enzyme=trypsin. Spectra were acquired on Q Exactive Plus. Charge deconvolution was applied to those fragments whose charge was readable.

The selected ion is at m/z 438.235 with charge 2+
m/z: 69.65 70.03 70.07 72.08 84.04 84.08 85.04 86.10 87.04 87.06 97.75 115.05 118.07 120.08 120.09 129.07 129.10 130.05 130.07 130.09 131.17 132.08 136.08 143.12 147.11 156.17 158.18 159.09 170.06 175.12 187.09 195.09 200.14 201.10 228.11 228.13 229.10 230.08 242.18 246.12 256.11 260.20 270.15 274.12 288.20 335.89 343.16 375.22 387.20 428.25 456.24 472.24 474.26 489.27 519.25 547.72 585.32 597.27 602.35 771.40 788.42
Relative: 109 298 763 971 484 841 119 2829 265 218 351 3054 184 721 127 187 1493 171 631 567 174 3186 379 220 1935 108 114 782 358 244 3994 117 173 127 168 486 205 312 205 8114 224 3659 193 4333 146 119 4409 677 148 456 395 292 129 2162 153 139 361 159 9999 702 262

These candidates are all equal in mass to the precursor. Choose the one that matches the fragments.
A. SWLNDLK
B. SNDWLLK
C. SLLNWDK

Candidate A. Matches among the b and y ions: 8 for A, 3 for B and 3 for C.

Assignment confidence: 0.99
Peak assignments:
147.11 y1
260.20 y2
375.22 y3
489.27 y4
602.35 y5
788.42 y6
274.12 b2
387.20 b3
129.10 y1-H2O
130.09 y1-NH3
242.18 y2-H2O
472.24 y4-NH3
585.32 y5-NH3
771.40 y6-NH3
256.11 b2-H2O
246.12 a2
200.14 int(LN-CO)
228.13 int(LN)
230.08 int(ND)
343.16 int(LND)
456.24 int(LNDL)
84.08 Imm-K-NH3
86.10 Imm-L/I
87.06 Imm-N
159.09 Imm-W